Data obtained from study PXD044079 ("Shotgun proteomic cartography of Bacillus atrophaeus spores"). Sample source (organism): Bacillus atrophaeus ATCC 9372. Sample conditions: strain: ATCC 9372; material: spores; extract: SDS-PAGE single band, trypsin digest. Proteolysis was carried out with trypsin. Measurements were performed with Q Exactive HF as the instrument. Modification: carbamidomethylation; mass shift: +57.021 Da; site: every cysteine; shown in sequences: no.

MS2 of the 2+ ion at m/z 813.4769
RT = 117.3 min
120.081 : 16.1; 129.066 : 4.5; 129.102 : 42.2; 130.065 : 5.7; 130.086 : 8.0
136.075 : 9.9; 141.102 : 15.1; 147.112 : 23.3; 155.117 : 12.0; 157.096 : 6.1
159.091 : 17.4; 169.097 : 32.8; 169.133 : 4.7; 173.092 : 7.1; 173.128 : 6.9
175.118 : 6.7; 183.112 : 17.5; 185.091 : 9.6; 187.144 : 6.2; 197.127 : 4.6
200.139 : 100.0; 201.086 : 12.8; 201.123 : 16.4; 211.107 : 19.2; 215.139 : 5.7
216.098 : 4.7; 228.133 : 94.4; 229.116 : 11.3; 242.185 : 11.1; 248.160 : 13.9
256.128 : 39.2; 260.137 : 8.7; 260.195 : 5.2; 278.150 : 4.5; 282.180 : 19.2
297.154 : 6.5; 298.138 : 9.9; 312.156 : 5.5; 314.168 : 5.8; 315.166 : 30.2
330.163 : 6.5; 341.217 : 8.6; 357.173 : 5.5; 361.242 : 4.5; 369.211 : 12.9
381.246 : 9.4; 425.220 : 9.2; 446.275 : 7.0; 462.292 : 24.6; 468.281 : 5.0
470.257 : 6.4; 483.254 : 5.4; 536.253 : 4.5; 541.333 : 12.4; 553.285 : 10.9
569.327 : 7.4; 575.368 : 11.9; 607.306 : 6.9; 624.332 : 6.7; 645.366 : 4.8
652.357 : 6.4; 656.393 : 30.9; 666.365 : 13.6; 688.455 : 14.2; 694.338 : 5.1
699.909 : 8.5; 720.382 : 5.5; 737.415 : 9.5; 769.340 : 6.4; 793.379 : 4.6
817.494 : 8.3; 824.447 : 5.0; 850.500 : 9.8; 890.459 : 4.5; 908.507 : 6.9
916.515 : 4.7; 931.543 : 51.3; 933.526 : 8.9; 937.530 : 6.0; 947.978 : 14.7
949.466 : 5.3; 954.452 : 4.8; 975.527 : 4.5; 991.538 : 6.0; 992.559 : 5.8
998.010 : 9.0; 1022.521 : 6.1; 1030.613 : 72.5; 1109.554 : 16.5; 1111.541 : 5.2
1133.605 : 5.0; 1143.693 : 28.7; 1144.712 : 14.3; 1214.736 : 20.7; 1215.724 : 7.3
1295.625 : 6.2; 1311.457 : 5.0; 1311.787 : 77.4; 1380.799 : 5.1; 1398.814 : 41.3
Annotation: 147.112 y1 +K, 248.160 y2 +T, 361.242 y3 +L, 462.292 y4 +T, 575.368 y5 +I, 688.455 y6 +L, 817.494 y7 +E, 931.543 y8 +N, 1030.613 y9 +V, 1143.693 y10 +I, 1214.736 y11 +A, 1311.787 y12 +P, 656.393 y12++, 1398.814 y13 +S, 699.909 y13++, 228.133 b2 +NI, 315.166 b3 +S, 483.254 b5 +PA, 129.102 y1-H2O, 130.086 y1-NH3, 1380.799 y13-H2O, 211.107 b2-NH3, 297.154 b3-H2O, 298.138 b3-NH3, 200.139 a2, 141.102 PA-CO internal, 157.096 SP-CO internal, 169.097 PA internal, 173.128 IS-CO internal, 183.112 IS-H2O internal, 185.091 SP internal, 187.144 IT-CO internal, 197.127 IT-H2O internal, 201.123 IS internal, 215.139 IT internal, 256.128 SPA internal, 282.180 PAI internal, 357.173 NEL internal, 369.211 ISPA internal, 381.246 PAIV internal, 470.257 NELI internal, 624.332 PAIVNE internal
Possible identities:
#1 NISPAIVNELITLTK (confidence 99%)
Modifications: none | Molecular formula: C73H128N18O23 | Calculated monoisotopic mass: 1624.9400 Da | Precursor error: -0.4 ppm | Intensity explained: 68% | From protein: High affinity arginine ABC transporter permease (BATR1942_10295, A0ABN3ZAQ5) | Residues: 145-159 | Organism: Bacillus atrophaeus | Observed mass: 1624.939 Da
Probably mixed in: VETWSDQILQFMK (2+, m/z 812.91): 229.116 b2, 278.150 y2, 330.163 b3, 425.220 y3, 666.365 y5, 1109.554 y9